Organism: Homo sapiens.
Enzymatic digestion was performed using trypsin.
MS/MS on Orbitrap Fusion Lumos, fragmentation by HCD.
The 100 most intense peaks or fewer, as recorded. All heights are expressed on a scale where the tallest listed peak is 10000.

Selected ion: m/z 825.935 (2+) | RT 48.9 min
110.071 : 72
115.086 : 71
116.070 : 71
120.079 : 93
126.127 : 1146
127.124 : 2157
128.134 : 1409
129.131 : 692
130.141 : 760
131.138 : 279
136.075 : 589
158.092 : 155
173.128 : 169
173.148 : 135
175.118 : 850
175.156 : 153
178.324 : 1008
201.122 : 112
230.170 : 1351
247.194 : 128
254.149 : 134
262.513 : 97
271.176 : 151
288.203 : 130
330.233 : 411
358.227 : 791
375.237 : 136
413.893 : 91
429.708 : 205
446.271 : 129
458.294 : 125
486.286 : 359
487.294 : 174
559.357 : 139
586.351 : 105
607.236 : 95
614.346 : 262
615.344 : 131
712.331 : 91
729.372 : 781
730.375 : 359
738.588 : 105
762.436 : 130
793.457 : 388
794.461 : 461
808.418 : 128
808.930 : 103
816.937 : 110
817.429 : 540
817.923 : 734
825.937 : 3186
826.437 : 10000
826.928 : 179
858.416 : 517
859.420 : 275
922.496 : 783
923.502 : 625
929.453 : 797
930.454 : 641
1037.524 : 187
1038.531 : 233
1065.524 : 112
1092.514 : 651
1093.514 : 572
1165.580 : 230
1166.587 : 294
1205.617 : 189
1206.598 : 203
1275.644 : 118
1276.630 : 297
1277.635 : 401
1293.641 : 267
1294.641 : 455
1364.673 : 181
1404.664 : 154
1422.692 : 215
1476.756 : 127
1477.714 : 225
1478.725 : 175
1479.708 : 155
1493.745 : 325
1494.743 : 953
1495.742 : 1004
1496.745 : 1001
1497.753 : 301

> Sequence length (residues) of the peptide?
12 amino acid residues.

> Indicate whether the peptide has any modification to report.
Yes: a TMT 6/10/11-plex tag on the N-terminus.

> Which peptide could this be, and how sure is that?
{"[TMT6plex]-QQQDEAYLASLR": 0.99}

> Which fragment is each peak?
126.127: reporter ion, 127.124: reporter ion, 128.134: reporter ion, 129.131: reporter ion, 130.141: reporter ion, 131.138: reporter ion, 136.075: immonium Y, 158.092: y1-NH3, 173.128: int(SL-CO), 175.118: y1, 201.122: int(SL), 230.170: tag ion, 271.176: y2-NH3, 288.203: y2, 330.233: a1, 358.227: b1, 375.237: y3, 446.271: y4, 458.294: a2, 486.286: b2, 487.294: b2 13C, 559.357: y5, 586.351: a3, 614.346: b3, 615.344: b3 13C, 729.372: b4, 730.375: b4 13C, 793.457: y7, 816.937: parent-H2O++, 817.429: parent-NH3++, 825.937: parent++, 858.416: b5, 859.420: b5 13C, 922.496: y8, 923.502: y8 13C, 929.453: b6, 930.454: b6 13C, 1037.524: y9, 1038.531: y9 13C, 1092.514: b7, 1093.514: b7 13C, 1165.580: y10, 1166.587: y10 13C, 1275.644: y11-H2O, 1276.630: b9, 1277.635: b9 13C, 1293.641: y11, 1476.756: b11

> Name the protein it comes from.
FAS-associated factor 2 (FAF2, Q96CS3), residues 291 to 302.